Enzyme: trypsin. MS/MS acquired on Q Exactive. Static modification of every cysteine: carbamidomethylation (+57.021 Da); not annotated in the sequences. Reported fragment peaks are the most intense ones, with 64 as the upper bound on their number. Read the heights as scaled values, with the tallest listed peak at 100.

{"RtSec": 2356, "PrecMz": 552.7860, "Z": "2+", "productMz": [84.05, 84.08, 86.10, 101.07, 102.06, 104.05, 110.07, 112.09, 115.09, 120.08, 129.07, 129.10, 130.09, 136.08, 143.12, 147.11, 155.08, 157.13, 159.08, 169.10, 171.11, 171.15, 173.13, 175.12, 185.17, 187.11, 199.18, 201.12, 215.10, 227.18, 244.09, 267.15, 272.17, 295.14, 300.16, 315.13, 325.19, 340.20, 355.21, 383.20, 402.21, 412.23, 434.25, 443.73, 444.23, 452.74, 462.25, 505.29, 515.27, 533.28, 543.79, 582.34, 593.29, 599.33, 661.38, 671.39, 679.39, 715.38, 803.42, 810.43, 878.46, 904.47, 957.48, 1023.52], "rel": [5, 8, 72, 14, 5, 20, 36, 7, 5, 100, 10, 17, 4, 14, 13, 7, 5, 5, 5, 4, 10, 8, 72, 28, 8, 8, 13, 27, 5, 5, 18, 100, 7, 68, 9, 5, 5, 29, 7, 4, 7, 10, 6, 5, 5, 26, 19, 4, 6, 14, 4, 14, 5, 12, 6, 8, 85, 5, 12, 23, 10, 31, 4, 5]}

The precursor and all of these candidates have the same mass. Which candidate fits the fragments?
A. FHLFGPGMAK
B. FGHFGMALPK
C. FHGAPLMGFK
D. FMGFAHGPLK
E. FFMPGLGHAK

E, namely FFMPGLGHAK.

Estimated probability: 0.99
Interpreted peaks: 84.08 = imm K-17 | 86.10 = imm L/I | 104.05 = imm M | 110.07 = imm H | 120.08 = imm F | 129.10 = y1-18 | 130.09 = y1-17 | 143.12 = int GL-28 | 147.11 = y1 | 155.08 = int PG | 171.11 = int GL | 201.12 = y2-17 | 267.15 = a2 | 295.14 = b2 | 325.19 = int PGLG | 340.20 = y7^2 | 355.21 = y3 | 412.23 = y4 | 533.28 = int PGLGHA | 543.79 = parent-18^2 | 582.34 = y6 | 679.39 = y7 | 810.43 = y8